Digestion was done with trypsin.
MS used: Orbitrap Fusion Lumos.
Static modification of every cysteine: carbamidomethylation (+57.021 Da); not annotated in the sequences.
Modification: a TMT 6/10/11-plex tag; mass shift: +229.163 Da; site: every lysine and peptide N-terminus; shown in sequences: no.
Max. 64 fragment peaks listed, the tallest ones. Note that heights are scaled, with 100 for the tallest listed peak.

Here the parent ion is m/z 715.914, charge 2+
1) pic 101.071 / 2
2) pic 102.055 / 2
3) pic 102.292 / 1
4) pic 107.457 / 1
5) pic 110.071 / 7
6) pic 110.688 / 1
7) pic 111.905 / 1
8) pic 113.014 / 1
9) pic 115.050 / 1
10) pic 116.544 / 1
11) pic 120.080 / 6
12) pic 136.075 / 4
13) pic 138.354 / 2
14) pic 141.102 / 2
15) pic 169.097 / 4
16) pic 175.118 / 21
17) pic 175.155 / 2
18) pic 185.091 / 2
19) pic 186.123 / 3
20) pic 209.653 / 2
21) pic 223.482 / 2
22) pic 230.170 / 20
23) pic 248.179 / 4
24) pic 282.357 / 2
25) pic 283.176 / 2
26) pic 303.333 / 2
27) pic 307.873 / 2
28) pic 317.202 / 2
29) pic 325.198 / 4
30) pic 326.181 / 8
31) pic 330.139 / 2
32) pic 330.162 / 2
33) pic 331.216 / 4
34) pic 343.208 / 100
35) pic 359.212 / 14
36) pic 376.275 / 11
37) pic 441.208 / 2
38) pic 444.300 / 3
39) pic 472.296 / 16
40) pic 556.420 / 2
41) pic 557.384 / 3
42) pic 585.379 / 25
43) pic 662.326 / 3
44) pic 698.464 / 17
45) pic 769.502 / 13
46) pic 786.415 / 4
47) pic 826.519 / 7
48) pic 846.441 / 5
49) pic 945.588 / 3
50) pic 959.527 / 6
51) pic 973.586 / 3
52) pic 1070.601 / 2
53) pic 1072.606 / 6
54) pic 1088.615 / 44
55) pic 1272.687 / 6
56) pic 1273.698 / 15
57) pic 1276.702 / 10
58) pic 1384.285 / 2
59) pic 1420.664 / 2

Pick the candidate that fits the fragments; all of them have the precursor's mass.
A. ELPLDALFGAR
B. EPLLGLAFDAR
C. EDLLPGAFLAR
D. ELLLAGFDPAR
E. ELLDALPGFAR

D
Matched b and y ions by option: 5 for A, 3 for B, 3 for C, 14 for D and 7 for E.

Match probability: 0.99
Ions assigned: 102.055 -> imm(E) | 120.080 -> imm(F) | 141.102 -> internal PA-CO | 169.097 -> internal PA | 175.118 -> y1+ | 230.170 -> intact tag | 325.198 -> y3-H2O+ | 326.181 -> y3-NH3+ | 331.216 -> a1+ | 343.208 -> y3+ | 359.212 -> b1+ | 441.208 -> y4-NH3+ | 444.300 -> a2+ | 472.296 -> b2+ | 557.384 -> a3+ | 585.379 -> b3+ | 662.326 -> y6+ | 698.464 -> b4+ | 769.502 -> b5+ | 826.519 -> b6+ | 846.441 -> y8+ | 945.588 -> a7+ | 959.527 -> y9+ | 973.586 -> b7+ | 1070.601 -> b8-H2O+ | 1072.606 -> y10+ | 1088.615 -> b8+